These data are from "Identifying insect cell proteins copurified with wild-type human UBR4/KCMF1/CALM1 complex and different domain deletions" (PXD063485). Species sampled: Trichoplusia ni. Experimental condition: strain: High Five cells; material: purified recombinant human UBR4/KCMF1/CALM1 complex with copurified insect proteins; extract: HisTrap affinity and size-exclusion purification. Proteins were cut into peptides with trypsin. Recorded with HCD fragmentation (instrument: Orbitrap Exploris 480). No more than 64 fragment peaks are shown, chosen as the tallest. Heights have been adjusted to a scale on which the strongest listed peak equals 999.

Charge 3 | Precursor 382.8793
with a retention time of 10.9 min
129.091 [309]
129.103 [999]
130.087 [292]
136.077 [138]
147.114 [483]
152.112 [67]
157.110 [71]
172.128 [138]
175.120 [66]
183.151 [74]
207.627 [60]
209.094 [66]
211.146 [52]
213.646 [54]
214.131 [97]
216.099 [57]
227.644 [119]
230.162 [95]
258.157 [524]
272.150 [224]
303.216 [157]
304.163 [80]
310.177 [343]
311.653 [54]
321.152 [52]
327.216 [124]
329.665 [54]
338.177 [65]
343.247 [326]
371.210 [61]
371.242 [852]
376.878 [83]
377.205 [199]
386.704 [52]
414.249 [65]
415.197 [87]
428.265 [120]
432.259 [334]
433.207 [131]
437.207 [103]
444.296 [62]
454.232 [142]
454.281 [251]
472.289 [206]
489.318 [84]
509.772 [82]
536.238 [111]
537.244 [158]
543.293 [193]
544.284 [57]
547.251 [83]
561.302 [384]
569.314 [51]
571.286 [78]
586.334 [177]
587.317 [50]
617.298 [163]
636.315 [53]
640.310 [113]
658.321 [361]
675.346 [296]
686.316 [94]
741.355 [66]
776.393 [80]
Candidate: RTLTNEERK (prob. 0.99)
PTMs: none | Molecular formula: C46H83N17O17 | Monoisotopic mass: 1145.6153 Da | Mass error: +0.7 ppm | Explained intensity: 67% | Cleavages seen: 7 of 8 | Protein match: SWI/SNF-related matrix-associated actin-dependent regulator of chromatin subfamily B member 1-A isoform X1 (LOC113503098, A0A7E5WKR5) | Protein's organism: Trichoplusia ni | Residues whose order the peaks leave open: R1-T2
Marked peaks:
129.091 [309] "?"
129.103 [999] "y_1-18"
130.087 [292] "y_1-17"
136.077 [138] "?"
147.114 [483] "y_1"
152.112 [67] "y_2^2"
157.110 [71] "?"
172.128 [138] "?"
175.120 [66] "?"
183.151 [74] "?"
207.627 [60] "y_3-18^2"
209.094 [66] "?"
211.146 [52] "?"
213.646 [54] "?"
214.131 [97] "?"
216.099 [57] "internal TN"
227.644 [119] "b_4-18^2"
230.162 [95] "a_2"
258.157 [524] "b_2"
272.150 [224] "y_4-18^2"
303.216 [157] "y_2"
304.163 [80] "?"
310.177 [343] "?"
311.653 [54] "?"
321.152 [52] "?"
327.216 [124] "?"
329.665 [54] "y_5-17^2"
338.177 [65] "y_5^2"
343.247 [326] "a_3"
371.210 [61] "?"
371.242 [852] "b_3"
376.878 [83] "p-18^3"
377.205 [199] "p-17^3"
386.704 [52] "?"
414.249 [65] "y_3-18"
415.197 [87] "internal EER"
428.265 [120] "?"
432.259 [334] "y_3"
433.207 [131] "?"
437.207 [103] "?"
444.296 [62] "a_4"
454.232 [142] "?"
454.281 [251] "b_4-18"
472.289 [206] "b_4"
489.318 [84] "?"
509.772 [82] "?"
536.238 [111] "?"
537.244 [158] "?"
543.293 [193] "y_4-18"
544.284 [57] "?"
547.251 [83] "?"
561.302 [384] "y_4"
569.314 [51] "?"
571.286 [78] "?"
586.334 [177] "b_5"
587.317 [50] "?"
617.298 [163] "?"
636.315 [53] "?"
640.310 [113] "?"
658.321 [361] "y_5-17"
675.346 [296] "y_5"
686.316 [94] "?"
741.355 [66] "?"
776.393 [80] "y_6"